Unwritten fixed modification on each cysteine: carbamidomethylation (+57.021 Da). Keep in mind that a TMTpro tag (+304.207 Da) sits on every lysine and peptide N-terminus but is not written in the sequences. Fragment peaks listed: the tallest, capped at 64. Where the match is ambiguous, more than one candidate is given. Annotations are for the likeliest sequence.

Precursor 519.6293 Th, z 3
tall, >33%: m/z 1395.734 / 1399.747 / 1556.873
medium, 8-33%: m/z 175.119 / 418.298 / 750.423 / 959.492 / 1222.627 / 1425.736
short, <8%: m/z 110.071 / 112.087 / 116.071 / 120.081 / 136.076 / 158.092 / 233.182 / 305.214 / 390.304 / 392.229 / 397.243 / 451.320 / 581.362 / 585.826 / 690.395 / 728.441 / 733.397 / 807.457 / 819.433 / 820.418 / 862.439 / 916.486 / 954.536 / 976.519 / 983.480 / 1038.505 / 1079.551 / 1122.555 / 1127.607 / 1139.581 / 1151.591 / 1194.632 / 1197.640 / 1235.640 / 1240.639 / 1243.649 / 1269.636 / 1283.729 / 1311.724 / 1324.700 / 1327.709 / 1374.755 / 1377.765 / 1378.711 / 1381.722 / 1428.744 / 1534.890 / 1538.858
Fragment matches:
y1 +R: 175.119
y7: 728.441
y9 +PE(na): 976.519
y10 +Y: 1139.581
b1 +L: 418.298
b2 +Y: 581.362
b9: 1311.724
y1-NH3: 158.092
y8-NH3: 862.439
y9-NH3: 959.492
y10-NH3: 1122.555
a1: 390.304
a9: 1283.729
parent: 1556.873
imm R-NH3: 112.087
imm Y: 136.076
cleaved tag: 305.214
What it could be:
  LYPEGLAQLAR and a sodium ion in place of a proton (+21.982 Da), position not fixed by the fragments, probability 90%
Protein match: ATPase H+ transporting V0 subunit D1 (Atp6v0d1, F7FFW7) | Position in protein: 309-319 | Organism: Rattus norvegicus | Measured neutral mass: 1555.866 Da

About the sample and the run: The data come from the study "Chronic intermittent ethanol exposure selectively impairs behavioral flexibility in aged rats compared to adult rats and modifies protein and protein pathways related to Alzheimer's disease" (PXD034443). The sample was taken from Rattus norvegicus. Sample details: material: hippocampus; time: aged (70 weeks old at start); tmt mix: ethanol gavage and water gavage rats; fraction: 10. The peptides result from digestion with trypsin. Instrument for these spectra: Q Exactive HF.